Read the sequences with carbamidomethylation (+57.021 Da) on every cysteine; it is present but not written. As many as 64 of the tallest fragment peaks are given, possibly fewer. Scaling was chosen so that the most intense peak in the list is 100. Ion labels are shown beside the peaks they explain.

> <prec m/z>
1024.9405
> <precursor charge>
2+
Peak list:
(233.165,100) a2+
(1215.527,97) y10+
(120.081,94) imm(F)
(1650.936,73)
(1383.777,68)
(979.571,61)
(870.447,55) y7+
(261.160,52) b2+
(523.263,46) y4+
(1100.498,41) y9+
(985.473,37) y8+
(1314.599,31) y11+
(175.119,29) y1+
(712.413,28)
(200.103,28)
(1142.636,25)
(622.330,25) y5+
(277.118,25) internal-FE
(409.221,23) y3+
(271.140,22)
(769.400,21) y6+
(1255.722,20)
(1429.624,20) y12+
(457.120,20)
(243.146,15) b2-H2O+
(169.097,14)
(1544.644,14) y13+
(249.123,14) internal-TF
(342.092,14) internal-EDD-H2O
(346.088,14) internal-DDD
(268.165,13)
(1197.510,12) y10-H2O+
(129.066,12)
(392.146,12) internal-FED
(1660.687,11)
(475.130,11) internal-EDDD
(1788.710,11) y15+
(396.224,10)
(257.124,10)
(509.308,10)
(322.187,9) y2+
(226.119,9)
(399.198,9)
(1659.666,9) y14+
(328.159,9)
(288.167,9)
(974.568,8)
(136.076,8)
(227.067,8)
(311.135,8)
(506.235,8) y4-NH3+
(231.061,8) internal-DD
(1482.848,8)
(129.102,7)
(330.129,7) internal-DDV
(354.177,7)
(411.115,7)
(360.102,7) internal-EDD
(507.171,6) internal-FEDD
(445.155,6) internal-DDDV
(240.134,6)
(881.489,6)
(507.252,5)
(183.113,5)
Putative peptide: LFEDDDVDDDTFVNSFR (99%)
PTMs: none; Monoisotopic mass: 2047.8647 Da; Matched intensity: 62%; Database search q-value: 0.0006; Neutral mass: 2047.866 Da

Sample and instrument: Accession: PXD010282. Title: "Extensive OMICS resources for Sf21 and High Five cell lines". The study's record names Spodoptera frugiperda and Trichoplusia ni. Experimental condition: strain: Sf21; material: cells; extract: tryptic peptides, high pH reversed-phase prefractionated; method: MaxQuant Andromeda peak list, HCD FTMS. The proteins underwent trypsin digestion. The software merged each recognised isotope cluster into one peak at charge 1.